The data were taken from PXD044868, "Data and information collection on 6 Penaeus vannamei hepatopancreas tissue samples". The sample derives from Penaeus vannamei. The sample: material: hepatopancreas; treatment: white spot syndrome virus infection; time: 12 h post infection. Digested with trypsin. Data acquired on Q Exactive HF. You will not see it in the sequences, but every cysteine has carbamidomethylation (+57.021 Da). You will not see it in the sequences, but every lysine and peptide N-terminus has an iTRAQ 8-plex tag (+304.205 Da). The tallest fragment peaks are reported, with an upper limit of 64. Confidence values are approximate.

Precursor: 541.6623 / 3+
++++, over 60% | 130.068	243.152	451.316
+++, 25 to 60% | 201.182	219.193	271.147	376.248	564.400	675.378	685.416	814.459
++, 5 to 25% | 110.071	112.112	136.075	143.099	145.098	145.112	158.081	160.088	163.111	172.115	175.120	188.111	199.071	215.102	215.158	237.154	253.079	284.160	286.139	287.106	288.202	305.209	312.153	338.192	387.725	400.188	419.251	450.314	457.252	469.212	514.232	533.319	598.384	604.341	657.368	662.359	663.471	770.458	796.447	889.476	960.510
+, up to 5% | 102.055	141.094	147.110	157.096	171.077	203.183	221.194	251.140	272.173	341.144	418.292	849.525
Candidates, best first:
1. APMAVDAVLK, probability 0.99
Calculated monoisotopic mass: 1621.9687 Da; Precursor error: -2.2 ppm; Backbone bonds with an ion: 8 of 9; Protein match: T-complex protein 1 subunit delta (C7M84_016261, A0A423SNI6); Position in protein: 178-187; Taxon: Penaeus vannamei; Observed mass: 1621.965 Da; Peptide ends: one end was not made by the enzyme; Order not fixed by the main ion series: P2-M3
Fragment matches: {"286.139": "internal AVD", "305.209": "cleaved tag", "376.248": "b1", "451.316": "y1", "514.232": "internal PMAVD", "564.400": "y2", "604.341": "b3", "657.368": "b4-H2O", "663.471": "y3", "675.378": "b4", "849.525": "y5", "889.476": "b6", "960.510": "b7"}